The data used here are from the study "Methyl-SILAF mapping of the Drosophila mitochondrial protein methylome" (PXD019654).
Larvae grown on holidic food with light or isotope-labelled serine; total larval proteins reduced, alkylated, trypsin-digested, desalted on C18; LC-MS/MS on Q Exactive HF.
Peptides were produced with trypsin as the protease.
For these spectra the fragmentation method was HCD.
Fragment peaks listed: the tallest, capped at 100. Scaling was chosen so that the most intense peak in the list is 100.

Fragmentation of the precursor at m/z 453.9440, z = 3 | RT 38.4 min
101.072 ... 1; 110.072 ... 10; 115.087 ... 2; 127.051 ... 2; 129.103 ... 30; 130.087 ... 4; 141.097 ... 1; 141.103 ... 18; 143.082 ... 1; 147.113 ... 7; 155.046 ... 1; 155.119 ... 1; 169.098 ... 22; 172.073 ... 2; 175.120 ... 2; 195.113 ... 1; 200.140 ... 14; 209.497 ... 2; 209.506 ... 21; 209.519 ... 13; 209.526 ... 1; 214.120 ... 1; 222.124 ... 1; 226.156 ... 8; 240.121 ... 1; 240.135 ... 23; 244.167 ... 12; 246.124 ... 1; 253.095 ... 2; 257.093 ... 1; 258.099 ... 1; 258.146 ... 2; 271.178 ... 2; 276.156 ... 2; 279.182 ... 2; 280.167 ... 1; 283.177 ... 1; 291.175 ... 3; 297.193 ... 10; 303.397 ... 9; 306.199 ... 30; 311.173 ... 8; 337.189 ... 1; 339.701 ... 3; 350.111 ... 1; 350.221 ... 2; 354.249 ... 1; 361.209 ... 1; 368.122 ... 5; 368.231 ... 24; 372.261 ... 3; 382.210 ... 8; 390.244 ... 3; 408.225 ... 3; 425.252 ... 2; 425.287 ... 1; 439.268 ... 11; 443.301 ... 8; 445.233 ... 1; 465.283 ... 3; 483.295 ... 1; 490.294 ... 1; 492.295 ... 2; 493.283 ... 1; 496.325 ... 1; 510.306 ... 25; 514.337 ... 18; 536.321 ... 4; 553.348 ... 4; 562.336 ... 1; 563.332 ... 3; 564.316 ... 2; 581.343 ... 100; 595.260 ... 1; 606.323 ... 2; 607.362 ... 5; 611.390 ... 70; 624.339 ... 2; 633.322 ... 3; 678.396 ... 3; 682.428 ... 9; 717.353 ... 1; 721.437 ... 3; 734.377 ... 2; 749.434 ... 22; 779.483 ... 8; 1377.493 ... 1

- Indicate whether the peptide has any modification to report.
  No modifications to list.

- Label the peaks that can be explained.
  int AA-CO at 115.087 | y1-H2O at 129.103 | y1-NH3 at 130.087 | int PA-CO at 141.103 | int AA at 143.082 | y1 at 147.113 | int PA at 169.098 | int AK at 200.140 | int AAA at 214.120 | b2 at 226.156 | int PAA at 240.135 | y2 at 244.167 | int AAK at 271.178 | b3-H2O at 279.182 | b3-NH3 at 280.167 | b7++ at 291.175 | b3 at 297.193 | y6++ at 306.199 | int PAAA at 311.173 | int APAP at 337.189 | b8++ at 339.701 | b4-H2O at 350.221 | y3-H2O at 354.249 | b4 at 368.231 | y3 at 372.261 | int PAAAA at 382.210 | y8++ at 390.244 | int PAPAA at 408.225 | y4-H2O at 425.287 | b5 at 439.268 | y4 at 443.301 | int PAAKP at 465.283 | b6-H2O at 492.295 | b6-NH3 at 493.283 | b6 at 510.306 | y5 at 514.337 | int PAPAAK at 536.321 | a7 at 553.348 | b7-H2O at 563.332 | b7-NH3 at 564.316 | b7 at 581.343 | b14++ at 607.362 | y6 at 611.390 | b8 at 678.396 | y7 at 682.428 | a9 at 721.437 | b9 at 749.434 | y8 at 779.483

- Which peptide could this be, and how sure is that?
  KPAAAAAPAPAAKPK [secure, 99%]